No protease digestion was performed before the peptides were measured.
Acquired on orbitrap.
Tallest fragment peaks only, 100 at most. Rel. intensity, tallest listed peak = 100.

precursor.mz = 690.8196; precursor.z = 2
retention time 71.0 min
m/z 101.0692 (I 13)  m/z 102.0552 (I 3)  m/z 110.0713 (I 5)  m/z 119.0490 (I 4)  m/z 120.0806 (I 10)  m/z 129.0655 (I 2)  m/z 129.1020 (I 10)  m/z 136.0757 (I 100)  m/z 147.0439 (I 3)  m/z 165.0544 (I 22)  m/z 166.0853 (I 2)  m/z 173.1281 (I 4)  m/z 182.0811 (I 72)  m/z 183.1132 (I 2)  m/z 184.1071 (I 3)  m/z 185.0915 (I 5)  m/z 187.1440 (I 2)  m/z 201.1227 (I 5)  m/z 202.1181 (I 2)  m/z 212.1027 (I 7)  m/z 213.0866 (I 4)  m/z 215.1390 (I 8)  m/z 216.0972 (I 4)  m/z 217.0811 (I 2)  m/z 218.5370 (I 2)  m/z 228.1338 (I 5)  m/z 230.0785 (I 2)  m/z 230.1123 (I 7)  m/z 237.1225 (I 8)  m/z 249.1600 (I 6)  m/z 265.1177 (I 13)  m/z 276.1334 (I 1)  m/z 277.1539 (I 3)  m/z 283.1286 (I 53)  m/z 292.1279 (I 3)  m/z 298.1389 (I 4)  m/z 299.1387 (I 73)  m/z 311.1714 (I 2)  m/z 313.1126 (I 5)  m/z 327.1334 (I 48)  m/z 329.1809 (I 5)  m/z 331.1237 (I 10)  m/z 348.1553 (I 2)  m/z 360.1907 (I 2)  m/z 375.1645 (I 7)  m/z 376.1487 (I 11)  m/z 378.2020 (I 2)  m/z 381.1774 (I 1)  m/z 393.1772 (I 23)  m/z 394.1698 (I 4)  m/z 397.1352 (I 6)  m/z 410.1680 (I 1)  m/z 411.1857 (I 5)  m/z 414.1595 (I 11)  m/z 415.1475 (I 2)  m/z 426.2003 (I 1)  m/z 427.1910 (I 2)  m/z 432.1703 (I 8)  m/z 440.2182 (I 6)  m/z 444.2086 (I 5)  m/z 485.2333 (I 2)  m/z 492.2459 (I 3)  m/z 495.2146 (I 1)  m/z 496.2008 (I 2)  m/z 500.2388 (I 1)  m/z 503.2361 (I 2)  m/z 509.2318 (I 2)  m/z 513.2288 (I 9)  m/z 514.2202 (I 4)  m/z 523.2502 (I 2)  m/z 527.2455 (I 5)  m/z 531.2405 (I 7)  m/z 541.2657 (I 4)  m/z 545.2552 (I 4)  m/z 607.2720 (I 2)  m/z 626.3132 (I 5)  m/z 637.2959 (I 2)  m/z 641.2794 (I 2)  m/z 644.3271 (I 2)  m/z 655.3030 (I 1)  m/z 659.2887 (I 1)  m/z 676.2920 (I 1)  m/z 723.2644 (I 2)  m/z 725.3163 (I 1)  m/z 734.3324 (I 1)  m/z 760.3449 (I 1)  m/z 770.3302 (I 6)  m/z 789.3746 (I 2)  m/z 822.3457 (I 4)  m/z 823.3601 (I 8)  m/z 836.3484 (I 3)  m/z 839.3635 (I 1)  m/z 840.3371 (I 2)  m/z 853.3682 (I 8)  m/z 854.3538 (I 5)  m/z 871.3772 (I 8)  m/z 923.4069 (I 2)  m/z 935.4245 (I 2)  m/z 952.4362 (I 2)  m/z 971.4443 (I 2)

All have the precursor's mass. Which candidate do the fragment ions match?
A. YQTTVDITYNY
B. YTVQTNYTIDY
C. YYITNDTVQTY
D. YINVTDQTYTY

C.

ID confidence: secure, 99%
Peak annotations: 136.0757 [Imm-Y], 299.1387 [a2+], 182.0811 [y1+], 283.1286 [y2+], 327.1334 [b2+], 393.1772 [y3-H2O+], 265.1177 [y2-H2O+], 101.0692 [Imm-Q], 331.1237 [internal-TND], 432.1703 [internal-TNDT], 853.3682 [b7-H2O+], 215.1390 [internal-IT], 871.3772 [b7+], 212.1027 [internal-QT-H2O], 230.1123 [internal-QT], 770.3302 [b6+], 440.2182 [b3+], 249.1600 [internal-YI-CO], 313.1126 [internal-TND-H2O], 228.1338 [internal-VQ], 444.2086 [internal-ITND], 854.3538 [b7-NH3+], 201.1227 [internal-TV], 329.1809 [internal-ITN], 411.1857 [y3+], 216.0972 [internal-TN], 541.2657 [b4+], 173.1281 [internal-TV-CO], 277.1539 [internal-YI], 492.2459 [y4-H2O+], 923.4069 [y8-H2O+], 217.0811 [internal-DT], 523.2502 [b4-H2O+], 230.0785 [internal-ND], 952.4362 [b8-H2O+], 183.1132 [internal-TV-H2O], 202.1181 [internal-QT-CO], 378.2020 [internal-YIT], 311.1714 [internal-ITN-H2O], 187.1440 [internal-IT-CO], 637.2959 [b5-H2O+], 360.1907 [internal-YIT-H2O], 655.3030 [b5+]